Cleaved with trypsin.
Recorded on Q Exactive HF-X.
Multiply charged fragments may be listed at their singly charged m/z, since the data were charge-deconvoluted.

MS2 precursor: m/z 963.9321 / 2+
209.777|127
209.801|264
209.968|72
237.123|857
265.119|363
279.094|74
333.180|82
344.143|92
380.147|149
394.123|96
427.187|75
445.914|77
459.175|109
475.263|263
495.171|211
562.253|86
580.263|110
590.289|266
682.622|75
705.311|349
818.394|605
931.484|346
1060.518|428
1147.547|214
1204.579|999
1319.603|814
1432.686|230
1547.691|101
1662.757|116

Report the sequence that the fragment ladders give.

The precursor at m/z 963.9321, charge 2+, has a neutral mass of 1925.850 Da.

y series read C-terminus first; origin at water plus a proton (19.018):
y? 475.263: +456.245 = a gap (residues unknown)
y? 590.289: +115.026 = D
y? 705.311: +115.022 = D
y? 818.394: +113.083 = L/I
y? 931.484: +113.090 = L/I
y? 1060.518: +129.034 = E
y? 1147.547: +87.029 = S
y? 1204.579: +57.032 = G
y? 1319.603: +115.024 = D
y? 1432.686: +113.083 = L/I
y? 1662.757: +230.071 = possibly D + D, or E + T
Gap from the last y ion to MH+: 264.10 = possibly T + Y

b-ion series, N-terminus onward, starting at 1.007 (a proton):
b2 265.119: +264.112 = possibly T + Y
b3 380.147: +115.028 = D
b4 495.171: +115.024 = D

Together the steps give (264.112 Da)DDLDGSELLDD(456.245 Da), with each open stretch written as its mass. L = Leu or Ile.

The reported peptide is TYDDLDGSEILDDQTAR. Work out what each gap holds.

The gap of 264.112 is TY, calculated 264.111.
The gap of 456.245 is QTAR, calculated 456.244.
Peptide mass: 1925.849 Da (calculated).

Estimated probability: 0.99
Fragment matches:
1204.579,y11
237.123,a2
1319.603,y12
818.394,y7
1060.518,y9
265.119,b2
705.311,y6
931.484,y8
590.289,y5
475.263,y4
1432.686,y13
1147.547,y10
495.171,b4
380.147,b3
1662.757,y15
1547.691,y14
394.123,internal YDD
344.143,internal DDL